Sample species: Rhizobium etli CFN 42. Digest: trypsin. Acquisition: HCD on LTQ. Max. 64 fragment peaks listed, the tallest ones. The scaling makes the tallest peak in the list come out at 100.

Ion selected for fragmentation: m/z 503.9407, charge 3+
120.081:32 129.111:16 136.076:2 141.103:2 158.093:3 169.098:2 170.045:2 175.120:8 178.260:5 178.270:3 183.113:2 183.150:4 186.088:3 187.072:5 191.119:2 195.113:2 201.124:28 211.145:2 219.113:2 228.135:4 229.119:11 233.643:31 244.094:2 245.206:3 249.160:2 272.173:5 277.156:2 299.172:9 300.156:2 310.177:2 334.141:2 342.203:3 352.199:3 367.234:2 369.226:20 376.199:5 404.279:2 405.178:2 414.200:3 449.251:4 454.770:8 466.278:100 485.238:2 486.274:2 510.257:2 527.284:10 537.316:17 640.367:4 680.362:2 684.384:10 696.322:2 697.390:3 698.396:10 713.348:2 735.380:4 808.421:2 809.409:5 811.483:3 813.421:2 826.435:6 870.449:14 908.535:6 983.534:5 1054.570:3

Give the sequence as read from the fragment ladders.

Given a precursor m/z of 503.9407 and a charge of 3+, the neutral mass equals 1508.800 Da.

Take water plus a proton (19.018) as the start and read the y series from the C-terminus:
y1 175.120: +156.102 = R
y2 272.173: +97.053 = P
y3 369.226: +97.053 = P
y4 466.278: +97.052 = P
y5 537.316: +71.038 = A
y6 684.384: +147.068 = F
y7 813.421: +129.037 = E
y8 870.449: +57.028 = G
y9 983.534: +113.085 = L/I
y10 1054.570: +71.036 = A
From the last y ion up to MH+: 455.24 = a gap, not read here

Starting from a proton (1.007), the b series reads from the N-terminus:
b2 229.119: +228.112 = a mass that would fit D + L/I, or E + V, or M + P
b3 342.203: +113.084 = L/I
b5 527.284: +185.081 = a mass that would fit A + N, or G + Q
b6 640.367: +113.083 = L/I
b7 697.390: +57.023 = G
b8 826.435: +129.045 = E

b 342.203 plus y 1054.570 differs from the neutral mass plus two protons by 114.04 = N

These singly charged ions give only part of the sequence: [228.112 Da]LNALGEFAPPPR. L = Leu or Ile.

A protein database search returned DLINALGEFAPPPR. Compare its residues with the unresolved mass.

DL accounts for the 228.112 gap (calc. 228.111).
The whole peptide comes to 1508.799 Da, against 1508.800 measured.

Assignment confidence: 99%
Labelled peaks: 120.081 [imm. F]; 141.103 [int AP-CO]; 158.093 [y1-NH3]; 169.098 [int AP]; 175.120 [y1]; 186.088 [int NA]; 187.072 [int GE]; 191.119 [int FA-CO]; 195.113 [int PP]; 201.124 [a2]; 219.113 [int FA]; 228.135 [int IN]; 229.119 [b2]; 233.643 [y4++]; 272.173 [y2]; 299.172 [int INA]; 300.156 [int LGE]; 334.141 [int GEF]; 342.203 [b3]; 352.199 [y3-NH3]; 369.226 [y3]; 405.178 [int GEFA]; 449.251 [y4-NH3]; 466.278 [y4]; 510.257 [b5-NH3]; 527.284 [b5]; 537.316 [y5]; 640.367 [b6]; 680.362 [b7-NH3]; 684.384 [y6]; 697.390 [b7]; 808.421 [b8-H2O]; 809.409 [b8-NH3]; 813.421 [y7]; 826.435 [b8]; 870.449 [y8]; 983.534 [y9]; 1054.570 [y10]